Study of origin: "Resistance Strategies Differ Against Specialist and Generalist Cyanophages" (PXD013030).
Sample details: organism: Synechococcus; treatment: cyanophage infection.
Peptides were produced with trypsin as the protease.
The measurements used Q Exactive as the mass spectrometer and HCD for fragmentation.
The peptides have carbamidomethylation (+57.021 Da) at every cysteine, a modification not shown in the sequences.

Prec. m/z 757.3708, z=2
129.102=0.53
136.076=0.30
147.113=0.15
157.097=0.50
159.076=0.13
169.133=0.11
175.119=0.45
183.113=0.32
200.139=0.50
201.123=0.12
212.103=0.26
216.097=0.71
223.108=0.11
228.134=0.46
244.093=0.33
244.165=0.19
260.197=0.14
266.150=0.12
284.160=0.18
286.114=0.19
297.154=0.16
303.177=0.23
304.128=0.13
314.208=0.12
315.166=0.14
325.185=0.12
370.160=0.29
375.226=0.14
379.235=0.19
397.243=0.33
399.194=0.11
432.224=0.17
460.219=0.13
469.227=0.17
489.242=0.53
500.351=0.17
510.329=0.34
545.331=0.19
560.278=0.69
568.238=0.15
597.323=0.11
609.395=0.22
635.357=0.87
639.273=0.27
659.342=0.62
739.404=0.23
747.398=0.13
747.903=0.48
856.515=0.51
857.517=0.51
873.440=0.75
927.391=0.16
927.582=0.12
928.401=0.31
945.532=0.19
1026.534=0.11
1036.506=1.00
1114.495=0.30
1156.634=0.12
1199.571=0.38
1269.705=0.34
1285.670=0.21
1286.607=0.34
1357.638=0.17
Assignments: 175.119 -> y_1 +R | 303.177 -> y_2 +Q | 432.224 -> y_3 +E | 489.242 -> y_4 +G | 560.278 -> y_5 +A | 659.342 -> y_6 +V | 873.440 -> y_8 +DV | 1036.506 -> y_9 +Y | 1199.571 -> y_10 +Y | 1286.607 -> y_11 +S | 1357.638 -> y_12 +A | 157.097 -> b_2 +GV | 228.134 -> b_3 +A | 315.166 -> b_4 +S | 297.154 -> b_4-18 | 460.219 -> b_5-18 | 129.102 -> a_2 | 200.139 -> a_3 | 159.076 -> int. AS | 136.076 -> immonium Y
Likeliest peptide: GVASYYDVVAGEQR (99%)
PTMs: none
Theoretical neutral mass: 1512.7209 Da
Matched intensity: 44%
Bond coverage: 11 of 13
Stretches of unproven order: G1-V2, D7-V8